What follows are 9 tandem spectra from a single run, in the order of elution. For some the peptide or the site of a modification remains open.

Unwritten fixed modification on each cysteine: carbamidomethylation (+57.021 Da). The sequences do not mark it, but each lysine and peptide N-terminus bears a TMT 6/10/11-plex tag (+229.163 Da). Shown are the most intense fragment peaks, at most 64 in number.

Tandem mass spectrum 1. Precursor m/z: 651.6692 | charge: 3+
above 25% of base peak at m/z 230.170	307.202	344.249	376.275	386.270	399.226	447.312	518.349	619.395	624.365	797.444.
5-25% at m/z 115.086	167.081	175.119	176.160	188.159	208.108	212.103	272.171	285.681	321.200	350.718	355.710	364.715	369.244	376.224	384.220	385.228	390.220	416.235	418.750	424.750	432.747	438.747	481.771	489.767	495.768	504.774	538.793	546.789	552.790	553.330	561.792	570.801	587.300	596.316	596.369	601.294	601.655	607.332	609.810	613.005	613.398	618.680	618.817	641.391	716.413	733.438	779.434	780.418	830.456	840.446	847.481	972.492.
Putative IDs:
1. RPSASS(+79.97)PNNNTAAK (prob. 85%)
2. RPSAS(+79.97)SPNNNTAAK (prob. 15%)
These differ only in where the modification sits.
Precursor mass error: -1.3 ppm | Explained intensity: 58% | Measured neutral mass: 1951.986 Da
Peak annotations (top candidate):
ion	m/z
y2	447.312
y3	518.349
y1	376.275
whole tag	230.170
b6-H3PO4(2+)	399.226
y4	619.395
b4-NH3	624.365
b6-H3PO4	797.444
b1	386.270
a4	613.398
b3-NH3	553.330
y5	733.438
b4	641.391
b5(2+)	364.715
b5-H2O(2+)	355.710
y6	847.481
y5-NH3	716.413
y6-NH3	830.456
int(PN)	212.103
b10-H3PO4(2+)	618.817
b9-H3PO4(2+)	561.792
b8-H3PO4(2+)	504.774
b4(2+)	321.200
b3(2+)	285.681

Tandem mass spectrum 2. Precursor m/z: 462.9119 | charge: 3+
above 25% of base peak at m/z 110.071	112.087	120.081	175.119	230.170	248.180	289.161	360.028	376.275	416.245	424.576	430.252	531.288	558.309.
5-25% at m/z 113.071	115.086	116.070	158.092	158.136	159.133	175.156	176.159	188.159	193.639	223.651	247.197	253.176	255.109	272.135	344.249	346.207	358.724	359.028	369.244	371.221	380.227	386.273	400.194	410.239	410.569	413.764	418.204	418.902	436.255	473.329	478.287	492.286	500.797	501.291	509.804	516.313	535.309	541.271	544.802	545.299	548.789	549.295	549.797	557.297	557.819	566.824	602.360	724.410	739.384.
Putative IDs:
1. RFS(+79.97)RLENR (prob. 99%)
Precursor mass error: +0.5 ppm | Explained intensity: 38% | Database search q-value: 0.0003 | Measured neutral mass: 1385.714 Da
Peak annotations:
ion	m/z
whole tag	230.170
y1	175.119
y2	289.161
precursor-H3PO4(3+)	430.252
immonium R-NH3	112.087
immonium F	120.081
y4	531.288
b1(2+)	193.639
y3	418.204
y2-NH3	272.135
y1-NH3	158.092
b1	386.273
b6-NH3(2+)	541.271
b3-H3PO4	602.360
b7-H3PO4(2+)	557.819
b6-H3PO4(2+)	500.797
y3-H2O	400.194
b2-NH3	516.313

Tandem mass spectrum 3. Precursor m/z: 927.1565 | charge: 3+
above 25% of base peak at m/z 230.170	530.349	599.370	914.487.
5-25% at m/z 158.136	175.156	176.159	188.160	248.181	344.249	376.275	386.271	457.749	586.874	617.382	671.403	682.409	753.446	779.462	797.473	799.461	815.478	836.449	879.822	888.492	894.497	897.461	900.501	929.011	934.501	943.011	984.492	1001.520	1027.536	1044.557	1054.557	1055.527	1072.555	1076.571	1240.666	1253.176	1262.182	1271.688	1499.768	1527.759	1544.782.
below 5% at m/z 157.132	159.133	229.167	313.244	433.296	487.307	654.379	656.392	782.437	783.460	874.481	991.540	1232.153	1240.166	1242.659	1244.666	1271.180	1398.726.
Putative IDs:
1. RVGEQDSAPTQEKPTS(+79.97)PGK (prob. 60%)
2. RVGEQDSAPTQEKPT(+79.97)SPGK (prob. 35%)
These differ only in where the modification sits.
Measured neutral mass: 2778.448 Da
Peak annotations (top candidate):
ion	m/z
whole tag	230.170
y3	530.349
b6	914.487
y4-H3PO4	599.370
b13(2+)	943.011
y1	376.275
precursor-H3PO4(3+)	894.497
b12	1527.759
b13-NH3(2+)	934.501
b4	671.403
a8	1044.557
b6-NH3	897.461
b16-H3PO4(2+)	1076.571
a12	1499.768
y6-H3PO4	797.473
b8	1072.555
b6(2+)	457.749
b7	1001.520
b8-NH3	1055.527
b5	799.461
b1	386.271
b7-NH3	984.492
b11	1398.726
y2	433.296
int(EK)	487.307
b5-NH3	782.437
b14(2+)	991.540
b4-NH3	654.379

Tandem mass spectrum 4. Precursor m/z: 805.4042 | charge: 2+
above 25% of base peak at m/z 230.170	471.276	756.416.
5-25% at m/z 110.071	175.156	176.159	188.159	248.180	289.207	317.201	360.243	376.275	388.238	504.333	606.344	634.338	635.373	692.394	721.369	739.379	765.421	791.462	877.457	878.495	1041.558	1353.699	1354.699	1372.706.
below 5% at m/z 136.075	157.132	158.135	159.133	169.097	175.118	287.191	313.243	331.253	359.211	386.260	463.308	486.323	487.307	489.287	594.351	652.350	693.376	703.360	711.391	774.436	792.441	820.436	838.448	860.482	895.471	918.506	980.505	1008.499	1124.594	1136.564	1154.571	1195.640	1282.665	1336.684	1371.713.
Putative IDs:
1. SAT(+79.97)YSVGMQK (prob. 60%)
2. SATYS(+79.97)VGMQK (prob. 40%)
These differ only in where the modification sits.
Measured neutral mass: 1608.794 Da
Peak annotations (top candidate):
ion	m/z
whole tag	230.170
b3-H3PO4	471.276
precursor-H3PO4(2+)	756.416
y1	376.275
b1	317.201
y4	692.394
b5-H3PO4	721.369
b4-H3PO4	634.338
y2	504.333
b2	388.238
b7-H3PO4	877.457
y6	878.495
a1	289.207
a2	360.243
y5	791.462
y7	1041.558
y3	635.373
b8-H3PO4	1008.499
immonium Y	136.075
b6-H3PO4	820.436
y8-H3PO4	1124.594
b9-H3PO4	1136.564
y2-NH3	487.307
y2-H2O	486.323
y9-H3PO4	1195.640
y5-NH3	774.436
y6-H2O	860.482

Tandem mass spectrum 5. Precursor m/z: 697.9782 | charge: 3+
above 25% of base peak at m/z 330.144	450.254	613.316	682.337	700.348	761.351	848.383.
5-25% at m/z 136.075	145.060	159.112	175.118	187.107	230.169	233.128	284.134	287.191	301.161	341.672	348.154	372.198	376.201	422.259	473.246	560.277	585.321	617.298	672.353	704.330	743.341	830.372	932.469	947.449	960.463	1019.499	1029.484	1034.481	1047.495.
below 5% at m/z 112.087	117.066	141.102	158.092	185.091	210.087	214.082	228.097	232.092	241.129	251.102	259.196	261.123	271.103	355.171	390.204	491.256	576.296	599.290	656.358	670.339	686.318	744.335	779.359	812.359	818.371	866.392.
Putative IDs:
1. GYYSPYSVSGSGS(+79.97)TAGSR (prob. 75%)
2. GYYSPYSVSGS(+79.97)GSTAGSR (prob. 10%)
3. GYYSPYSVSGSGSTAGS(+79.97)R (prob. 10%)
These differ only in where the modification sits.
Measured neutral mass: 2090.913 Da
Peak annotations (top candidate):
ion	m/z
b4	700.348
b4-H2O	682.337
b3	613.316
y10-H3PO4	848.383
b2	450.254
y9-H3PO4	761.351
int(YSP-H2O)	330.144
a4	672.353
a3	585.321
b7-H2O	1029.484
y7-H3PO4	617.298
a2	422.259
int(PY-CO)	233.128
y8-H3PO4	704.330
int(SV-CO)	159.112
immonium Y	136.075
b1	287.191
b6	960.463
y4-H2O	372.198
y6-H3PO4	560.277
whole tag	230.169
a6	932.469
y12-H3PO4	1034.481
b7	1047.495
y1	175.118
y5-H2O	473.246
int(SV)	187.107
y3-H2O	301.161
int(SG)	145.060
int(YSP)	348.154
y11-H3PO4	947.449
a7	1019.499
int(PY)	261.123
y1-NH3	158.092
int(SGS-H2O)	214.082
y4	390.204
int(SG-CO)	117.066
immonium R-NH3	112.087
int(SGS)	232.092
y5	491.256
a1	259.196
int(YS)	251.102
int(SP)	185.091

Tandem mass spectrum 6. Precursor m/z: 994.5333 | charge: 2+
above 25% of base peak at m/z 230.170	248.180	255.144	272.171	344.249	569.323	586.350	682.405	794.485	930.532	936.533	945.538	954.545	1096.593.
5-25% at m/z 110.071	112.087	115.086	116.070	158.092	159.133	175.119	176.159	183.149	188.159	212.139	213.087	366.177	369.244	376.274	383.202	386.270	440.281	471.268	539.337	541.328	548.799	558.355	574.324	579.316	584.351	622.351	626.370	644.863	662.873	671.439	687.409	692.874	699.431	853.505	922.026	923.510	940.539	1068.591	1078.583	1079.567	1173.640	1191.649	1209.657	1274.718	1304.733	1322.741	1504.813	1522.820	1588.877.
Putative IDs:
1. RAELPGSSS(+79.97)PLLAQPR (prob. 95%)
Precursor mass error: +3.3 ppm | Explained intensity: 54% | Measured neutral mass: 1987.052 Da
Peak annotations:
ion	m/z
precursor-H3PO4(2+)	945.538
y7	794.485
whole tag	230.170
b3	586.350
y2-NH3	255.144
y2	272.171
b3-NH3	569.323
b9-H3PO4	1096.593
b4-NH3	682.405
a3	558.355
b1	386.270
y12-H3PO4	1191.649
y4	471.268
b9-H3PO4(2+)	548.799
immonium R-NH3	112.087
b7	940.539
y15-H3PO4	1504.813
y1	175.119
a4	671.439
y5	584.351
y1-NH3	158.092
b4	699.431
b6	853.505
b7-NH3	923.510
y13-H3PO4	1304.733
b2-NH3	440.281
y3-NH3	383.202

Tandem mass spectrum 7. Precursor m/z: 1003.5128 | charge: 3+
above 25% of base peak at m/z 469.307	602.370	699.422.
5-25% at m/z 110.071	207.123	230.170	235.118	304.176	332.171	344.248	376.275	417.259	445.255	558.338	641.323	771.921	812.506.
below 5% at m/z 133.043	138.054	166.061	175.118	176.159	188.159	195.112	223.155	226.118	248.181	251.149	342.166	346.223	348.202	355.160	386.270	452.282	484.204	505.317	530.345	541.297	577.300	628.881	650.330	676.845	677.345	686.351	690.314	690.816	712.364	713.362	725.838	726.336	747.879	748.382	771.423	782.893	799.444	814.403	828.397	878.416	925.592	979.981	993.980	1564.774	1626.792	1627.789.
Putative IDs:
1. RT(+79.97)PTMPQEEAAACPPHILPPEK (prob. 95%)
2. RTPT(+79.97)MPQEEAAACPPHILPPEK (prob. 5%)
These differ only in where the modification sits.
Precursor mass error: +3.3 ppm | Explained intensity: 80% | Measured neutral mass: 3007.517 Da
Peak annotations (top candidate):
ion	m/z
y4	699.422
b2-H3PO4	469.307
y3	602.370
immonium H	110.071
whole tag	230.170
y1	376.275
y5	812.506
int(PH)	235.118
int(PPHI)	445.255
int(PPHIL)	558.338
int(PH-CO)	207.123
y12-NH3(2+)+i	771.921
b9-H3PO4(2+)	641.323
int(PPH)	332.171
int(PQ)	226.118
int(HI-CO)	223.155
int(PQE)	355.160
b12-H3PO4(2+)+i	748.382
immonium C(cam)	133.043
y12-NH3(2+)	771.423
b10-H3PO4(2+)+i	677.345
y2	505.317
int(PQEE)	484.204
b10(2+)+i	726.336
b11-H3PO4(2+)	712.364
y9(2+)	628.881
y6	925.592
b1	386.270
int(HI)	251.149
b12-H3PO4(2+)	747.879
b9(2+)+i	690.816
b9(2+)	690.314
b10-H3PO4(2+)	676.845
int(PHI)	348.202
b5-H2O	878.416
b10(2+)	725.838
int(PP)	195.112

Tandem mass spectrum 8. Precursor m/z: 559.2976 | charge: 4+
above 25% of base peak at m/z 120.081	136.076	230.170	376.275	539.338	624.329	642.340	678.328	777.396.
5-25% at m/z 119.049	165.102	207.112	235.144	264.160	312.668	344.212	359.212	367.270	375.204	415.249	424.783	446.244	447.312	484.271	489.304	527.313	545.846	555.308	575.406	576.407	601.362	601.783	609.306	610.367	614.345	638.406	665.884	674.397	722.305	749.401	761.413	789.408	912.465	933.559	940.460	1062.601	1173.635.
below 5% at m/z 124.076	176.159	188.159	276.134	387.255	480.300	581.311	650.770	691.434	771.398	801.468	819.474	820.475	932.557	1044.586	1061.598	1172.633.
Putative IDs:
1. NAS(+79.97)ASFQELEDKK (prob. 98%)
Precursor mass error: +0.6 ppm | Explained intensity: 47% | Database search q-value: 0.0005 | Measured neutral mass: 2233.161 Da
Peak annotations:
ion	m/z
immonium F	120.081
whole tag	230.170
y1	376.275
b5-H3PO4	642.340
y2(2+)	367.270
b4-H3PO4	555.308
y5(2+)	545.846
y4(2+)	489.304
y6(2+)	610.367
b1	344.212
b3-H3PO4	484.271
y3(2+)	424.783
y7-NH3(2+)	665.884
b5-H2O	722.305
b2	415.249
y7(2+)	674.397
b6-H3PO4	789.408
y6-H2O(2+)	601.362
a2	387.255
int(FQ)	276.134
y4-H2O(2+)	480.300

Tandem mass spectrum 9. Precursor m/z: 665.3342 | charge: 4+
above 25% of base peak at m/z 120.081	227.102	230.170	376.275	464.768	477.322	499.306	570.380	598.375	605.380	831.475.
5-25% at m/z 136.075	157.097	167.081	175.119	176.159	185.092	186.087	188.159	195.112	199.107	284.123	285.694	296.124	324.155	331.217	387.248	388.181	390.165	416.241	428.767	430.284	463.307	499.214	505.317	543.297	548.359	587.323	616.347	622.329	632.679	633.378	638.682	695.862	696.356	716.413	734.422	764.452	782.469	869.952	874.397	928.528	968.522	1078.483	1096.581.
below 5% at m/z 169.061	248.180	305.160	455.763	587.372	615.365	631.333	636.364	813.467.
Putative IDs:
1. TVS(+79.97)VPSEGQFPEYPPEGATK (prob. 99%)
Precursor mass error: +1.7 ppm | Explained intensity: 73% | Measured neutral mass: 2657.308 Da
Peak annotations:
ion	m/z
b4-H3PO4	598.375
b3-H3PO4	499.306
int(PE)	227.102
whole tag	230.170
y1	376.275
y4	605.380
immonium F	120.081
y6	831.475
y7(2+)	464.768
y2	477.322
int(PE-CO)	199.107
immonium Y	136.075
y5	734.422
y7	928.528
y6(2+)	416.241
b1	331.217
int(PS-H2O)	167.081
b2	430.284
b9-H3PO4	1096.581
int(PPE)	324.155
int(PP)	195.112
int(GQ)	186.087
int(PSEGQ)	499.214
y3	548.359
int(PEY)	390.165
y5-H2O	716.413
int(PS)	185.092
b4	696.356
int(PS-CO)	157.097
b8-H3PO4	968.522
int(PEG)	284.123
y7-H2O(2+)	455.763
y4-H2O	587.372
y6-H2O	813.467

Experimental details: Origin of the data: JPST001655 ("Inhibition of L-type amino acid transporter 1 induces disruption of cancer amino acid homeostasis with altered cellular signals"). Sample species: Homo sapiens. Phosphoproteomics of three human biliary tract cancer cell lines treated briefly with the LAT1 inhibitor JPH203 versus untreated controls. Cells were treated for 15 or 30 minutes to find immediate phosphorylation signaling changes. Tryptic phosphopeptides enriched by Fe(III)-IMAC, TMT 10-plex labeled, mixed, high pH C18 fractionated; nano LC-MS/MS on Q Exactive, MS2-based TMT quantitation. Conditions of this sample: material: biliary tract cancer cells; strain: KKU-213; time: 30 min; extract: Fe(III)-IMAC phosphopeptide enrichment. The proteins were cleaved with trypsin. The spectra were recorded on Q Exactive.